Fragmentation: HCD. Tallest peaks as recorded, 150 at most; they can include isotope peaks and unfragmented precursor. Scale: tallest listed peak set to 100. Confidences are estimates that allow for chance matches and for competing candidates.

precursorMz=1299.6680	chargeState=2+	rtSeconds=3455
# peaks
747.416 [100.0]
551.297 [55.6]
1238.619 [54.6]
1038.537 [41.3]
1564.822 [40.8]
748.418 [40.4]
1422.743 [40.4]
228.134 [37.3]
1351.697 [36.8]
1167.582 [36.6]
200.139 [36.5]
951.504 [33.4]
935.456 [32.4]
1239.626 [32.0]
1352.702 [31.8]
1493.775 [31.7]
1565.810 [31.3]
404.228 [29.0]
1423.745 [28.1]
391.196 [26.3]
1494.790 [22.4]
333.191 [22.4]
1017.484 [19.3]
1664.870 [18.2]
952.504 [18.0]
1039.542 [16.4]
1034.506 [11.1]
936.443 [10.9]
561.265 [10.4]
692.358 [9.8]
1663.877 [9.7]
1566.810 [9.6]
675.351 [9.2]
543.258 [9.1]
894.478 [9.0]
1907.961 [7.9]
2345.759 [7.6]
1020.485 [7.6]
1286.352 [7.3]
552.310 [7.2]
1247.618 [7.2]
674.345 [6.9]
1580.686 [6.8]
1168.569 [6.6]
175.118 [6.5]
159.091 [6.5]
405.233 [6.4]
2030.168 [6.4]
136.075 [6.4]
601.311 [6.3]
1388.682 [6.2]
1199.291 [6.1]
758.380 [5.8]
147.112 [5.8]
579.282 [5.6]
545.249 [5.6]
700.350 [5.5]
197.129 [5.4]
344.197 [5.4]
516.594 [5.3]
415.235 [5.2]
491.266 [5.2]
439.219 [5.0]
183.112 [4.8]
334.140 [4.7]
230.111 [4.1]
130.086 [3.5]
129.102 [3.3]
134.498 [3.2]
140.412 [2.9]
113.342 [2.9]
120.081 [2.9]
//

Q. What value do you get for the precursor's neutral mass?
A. 2597.321 Da [(m/z − 1.00728) × 2].

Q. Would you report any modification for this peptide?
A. Negative.

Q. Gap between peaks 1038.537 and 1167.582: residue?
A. Observed difference: 129.045. Matching residue: glutamate (E). Residue mass: 129.043.

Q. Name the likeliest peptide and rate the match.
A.
- NIYSTLNEVAAALAESGFPVFAWK - 99%

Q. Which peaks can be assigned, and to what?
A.
| m/z | ion |
|---|---|
| 747.416 | y6 |
| 551.297 | y4 |
| 1238.619 | y11 |
| 1038.537 | y9 |
| 1564.822 | y15 |
| 748.418 | y6 M+1 |
| 1422.743 | y13 |
| 228.134 | b2 |
| 1351.697 | y12 |
| 1167.582 | y10 |
| 200.139 | a2 |
| 951.504 | y8 |
| 1239.626 | y11 M+1 |
| 1352.702 | y12 M+1 |
| 1493.775 | y14 |
| 404.228 | y3 |
| 1423.745 | y13 M+1 |
| 391.196 | b3 |
| 1494.790 | y14 M+1 |
| 333.191 | y2 |
| 1017.484 | b9-NH3 |
| 1664.870 | y16 M+1 |
| 952.504 | y8 M+1 |
| 1039.542 | y9 M+1 |
| 1034.506 | b9 |
| 561.265 | b5-H2O |
| 692.358 | b6 |
| 1663.877 | y16 |
| 894.478 | y7 |
| 1247.618 | b12 |
| 674.345 | b6-H2O |
| 159.091 | W immonium |
| 405.233 | y3 M+1 |
| 136.075 | Y immonium |
| 601.311 | internal PVFAW |
| 147.112 | y1 |
| 579.282 | b5 |
| 197.129 | internal PV |
| 344.197 | internal FPV |
| 415.235 | internal PVFA |
| 491.266 | internal FPVF |
| 130.086 | y1-NH3 |
| 129.102 | y1-H2O |
| 120.081 | F immonium |

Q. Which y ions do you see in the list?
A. y1, y2, y3, y4, y6, y7, y8, y9, y10, y11, y12, y13, y14, y15 and y16.

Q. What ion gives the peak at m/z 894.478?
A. The ion y7 gives the peak at m/z 894.478; it corresponds to the last 7 residues (FPVFAWK), charge 1+.

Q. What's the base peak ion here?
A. The peak at m/z 747.416 is y6: the last 6 residues (PVFAWK), charge 1+.

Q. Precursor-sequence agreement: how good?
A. Theoretical m/z = 1299.6656, thus error = +1.9 ppm.